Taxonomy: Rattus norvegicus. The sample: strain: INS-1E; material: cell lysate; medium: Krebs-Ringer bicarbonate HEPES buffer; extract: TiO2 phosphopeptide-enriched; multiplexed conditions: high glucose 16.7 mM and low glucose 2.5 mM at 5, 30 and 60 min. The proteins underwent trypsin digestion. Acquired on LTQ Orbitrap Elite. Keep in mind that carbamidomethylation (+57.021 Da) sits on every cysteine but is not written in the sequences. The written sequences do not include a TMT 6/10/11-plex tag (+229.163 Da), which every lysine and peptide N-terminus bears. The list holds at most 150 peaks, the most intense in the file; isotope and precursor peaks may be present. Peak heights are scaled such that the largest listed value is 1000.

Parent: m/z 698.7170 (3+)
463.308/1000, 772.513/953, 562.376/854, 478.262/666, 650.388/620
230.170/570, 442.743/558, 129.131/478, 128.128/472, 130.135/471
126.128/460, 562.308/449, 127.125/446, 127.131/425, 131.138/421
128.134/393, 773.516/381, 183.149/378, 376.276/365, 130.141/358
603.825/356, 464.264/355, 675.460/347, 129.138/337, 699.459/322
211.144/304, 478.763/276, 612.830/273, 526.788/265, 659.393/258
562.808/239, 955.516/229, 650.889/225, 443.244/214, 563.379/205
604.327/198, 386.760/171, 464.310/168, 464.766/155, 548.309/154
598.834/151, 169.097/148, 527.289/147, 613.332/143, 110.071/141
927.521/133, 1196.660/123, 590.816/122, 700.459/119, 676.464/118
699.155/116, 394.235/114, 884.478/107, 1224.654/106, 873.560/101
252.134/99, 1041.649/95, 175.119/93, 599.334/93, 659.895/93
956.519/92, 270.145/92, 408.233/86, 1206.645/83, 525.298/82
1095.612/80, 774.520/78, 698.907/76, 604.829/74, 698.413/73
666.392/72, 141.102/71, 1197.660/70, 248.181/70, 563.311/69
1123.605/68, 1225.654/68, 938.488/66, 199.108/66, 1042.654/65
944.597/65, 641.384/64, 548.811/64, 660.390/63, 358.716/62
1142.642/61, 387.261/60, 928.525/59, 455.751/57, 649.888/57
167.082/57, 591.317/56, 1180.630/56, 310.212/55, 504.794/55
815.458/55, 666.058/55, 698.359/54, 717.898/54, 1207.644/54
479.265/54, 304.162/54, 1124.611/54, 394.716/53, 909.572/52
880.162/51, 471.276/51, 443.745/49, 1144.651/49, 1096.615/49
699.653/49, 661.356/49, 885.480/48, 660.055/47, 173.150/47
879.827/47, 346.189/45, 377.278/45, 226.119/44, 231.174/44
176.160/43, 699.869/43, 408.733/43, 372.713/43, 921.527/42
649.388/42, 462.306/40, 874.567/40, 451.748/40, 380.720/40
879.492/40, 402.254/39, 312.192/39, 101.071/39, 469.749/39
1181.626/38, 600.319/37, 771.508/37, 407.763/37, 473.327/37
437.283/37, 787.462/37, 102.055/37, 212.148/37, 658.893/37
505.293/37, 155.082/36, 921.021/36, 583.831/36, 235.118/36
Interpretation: REQTAS[+79.9663]APATPLVSK 99%
Modifications: phosphorylation on S6; Formula: C82[13C]8H155N22[15N]2O30P; Mass error: +0.2 ppm; Share of listed intensity explained: 70%; Bond coverage: 10 of 14; Order not shown by the fragments: R1-T4, S6-A7
Fragment matches: 463.308 (y2) | 772.513 (y5) | 562.376 (y3) | 478.262 (b7-H3PO4^2) | 230.170 (tag ion) | 442.743 (b6-H3PO4^2) | 129.131 (tag reporter) | 128.128 (tag reporter) | 130.135 (tag reporter) | 126.128 (tag reporter) | 562.308 (b9-H3PO4^2) | 127.125 (tag reporter) | 127.131 (tag reporter) | 131.138 (tag reporter) | 128.134 (tag reporter) | 773.516 (y5 13C) | 183.149 (int. PL-CO) | 376.276 (y1) | 130.141 (tag reporter) | 675.460 (y4) | 129.138 (tag reporter) | 211.144 (int. PL) | 478.763 (b7-H3PO4^2 13C) | 612.830 (b10-H3PO4^2) | 526.788 (b8-H3PO4^2) | 562.808 (b9-H3PO4^2 13C) | 955.516 (b7-H3PO4) | 443.244 (b6-H3PO4^2 13C) | 563.379 (y3 13C) | 386.760 (y5^2) | 464.310 (y2 13C) | 169.097 (int. AP) | 527.289 (b8-H3PO4^2 13C) | 613.332 (b10-H3PO4^2 13C) | 676.464 (y4 13C) | 884.478 (b6-H3PO4) | 1224.654 (b10-H3PO4) | 873.560 (y6) | 252.134 (int. PAT-H2O) | 1041.649 (y8) | 956.519 (b7-H3PO4 13C) | 270.145 (int. PAT) | 408.233 (b5^2) | 774.520 (y5 13C2) | 666.392 (precursor-H3PO4^3 13C) | 141.102 (int. AP-CO) | 563.311 (b9-H3PO4^2 13C2) | 1123.605 (b9-H3PO4) | 1225.654 (b10-H3PO4 13C) | 199.108 (int. TP) | 1042.654 (y8 13C) | 944.597 (y7) | 387.261 (y5^2 13C) | 310.212 (int. PLV) | 815.458 (b5) | 666.058 (precursor-H3PO4^3) | 717.898 (b12-H3PO4^2) | 479.265 (b7-H3PO4^2 13C2) | 1124.611 (b9-H3PO4 13C) | 443.745 (b6-H3PO4^2 13C2) | 661.356 (b11-H3PO4^2) | 885.480 (b6-H3PO4 13C) | 377.278 (y1 13C) | 231.174 (tag ion 13C) | 408.733 (b5^2 13C) | 372.713 (b4^2) | 874.567 (y6 13C) | 312.192 (int. TPL) | 101.071 (imm Q) | 437.283 (y6^2) | 787.462 (a5) | 102.055 (imm E) | 212.148 (int. PL 13C)